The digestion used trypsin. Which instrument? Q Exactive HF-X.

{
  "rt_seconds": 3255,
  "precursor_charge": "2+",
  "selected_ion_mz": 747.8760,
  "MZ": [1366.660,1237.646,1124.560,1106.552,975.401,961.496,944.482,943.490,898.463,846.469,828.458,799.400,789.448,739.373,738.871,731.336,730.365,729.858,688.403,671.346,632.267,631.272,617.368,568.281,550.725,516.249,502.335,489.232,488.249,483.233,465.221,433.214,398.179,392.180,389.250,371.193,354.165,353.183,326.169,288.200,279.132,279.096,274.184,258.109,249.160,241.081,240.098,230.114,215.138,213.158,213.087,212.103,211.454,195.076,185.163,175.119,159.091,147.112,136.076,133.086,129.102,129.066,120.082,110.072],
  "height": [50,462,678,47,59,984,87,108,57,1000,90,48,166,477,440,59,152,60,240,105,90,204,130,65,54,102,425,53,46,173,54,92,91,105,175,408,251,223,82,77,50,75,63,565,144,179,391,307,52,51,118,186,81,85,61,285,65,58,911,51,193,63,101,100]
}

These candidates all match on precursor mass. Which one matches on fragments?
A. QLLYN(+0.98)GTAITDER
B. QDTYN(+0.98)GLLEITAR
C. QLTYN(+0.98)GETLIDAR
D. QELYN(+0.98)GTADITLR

Answer: D

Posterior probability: 0.99
Fragment matches: y1 = 175.119 | y2 = 288.200 | y3 = 389.250 | y4 = 502.335 | y5 = 617.368 | y6 = 688.403 | y7 = 789.448 | y8 = 846.469 | y9 = 961.496 | y10 = 1124.560 | y11 = 1237.646 | b2 = 258.109 | b3 = 371.193 | y8-18 = 828.458 | y9-18 = 943.490 | y10-18 = 1106.552 | b2-18 = 240.098 | b2-17 = 241.081 | b3-18 = 353.183 | b3-17 = 354.165 | b4-18 = 516.249 | b5-18 = 631.272 | b9-18 = 975.401 | a2 = 230.114 | parent-18^2 = 738.871 | int IT = 215.138 | int YN(+0.98) = 279.096 | int LYN(+0.98) = 392.180 | immonium Y = 136.076 | parent-18^2 M+1 = 739.373